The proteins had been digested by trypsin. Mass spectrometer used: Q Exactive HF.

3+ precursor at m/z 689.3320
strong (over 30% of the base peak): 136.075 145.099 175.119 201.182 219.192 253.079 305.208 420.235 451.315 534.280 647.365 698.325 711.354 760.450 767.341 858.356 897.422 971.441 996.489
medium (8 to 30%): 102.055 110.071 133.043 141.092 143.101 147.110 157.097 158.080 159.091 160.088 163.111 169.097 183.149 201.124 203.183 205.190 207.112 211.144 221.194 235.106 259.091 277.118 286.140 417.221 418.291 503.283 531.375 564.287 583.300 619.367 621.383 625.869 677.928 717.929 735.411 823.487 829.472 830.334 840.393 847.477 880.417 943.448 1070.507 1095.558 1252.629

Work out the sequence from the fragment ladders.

Precursor m/z 689.3320, charge 3+, neutral mass 2064.974 Da.

The y series is read from the C-terminus and starts from water plus a proton (19.018):
y1 175.119: +156.101 = R
y3 417.221: +242.102 = a gap, perhaps N + Q
y4 564.287: +147.066 = F
y5 711.354: +147.067 = F
y6 840.393: +129.039 = E
y7 897.422: +57.029 = G
y8 996.489: +99.067 = V
y9 1095.558: +99.069 = V
Remaining mass between the last y ion and MH+: 970.42 = residues left unassigned

b ladder, starting at 1.007 for a proton, read from the N-terminus:
b1 420.235: +419.228 = D with the terminal +304.21
b2 583.300: +163.065 = Y
b3 698.325: +115.025 = D
b4 858.356: +160.031 = C(+57.02)
b5 971.441: +113.085 = L/I
b6 1070.507: +99.066 = V

Reading, N- to C-terminus: (+304.21)-DYDC(+57.02)LVVGEFF<242.102>R (unresolved stretches are given as masses). L is written for L/I.

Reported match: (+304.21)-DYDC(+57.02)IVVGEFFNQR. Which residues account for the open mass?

NQ accounts for the 242.102 gap (calc. 242.102).
The whole peptide comes to 2064.988 Da, against 2064.974 measured.

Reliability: firm
Fragment assignments: 102.055 -> imm E | 133.043 -> imm C(cam) | 136.075 -> imm Y | 175.119 -> y1 | 286.140 -> int. VGE | 417.221 -> y3 | 420.235 -> b1 | 564.287 -> y4 | 583.300 -> b2 | 698.325 -> b3 | 711.354 -> y5 | 840.393 -> y6 | 858.356 -> b4 | 897.422 -> y7 | 943.448 -> a5 | 971.441 -> b5 | 996.489 -> y8 | 1070.507 -> b6 | 1095.558 -> y9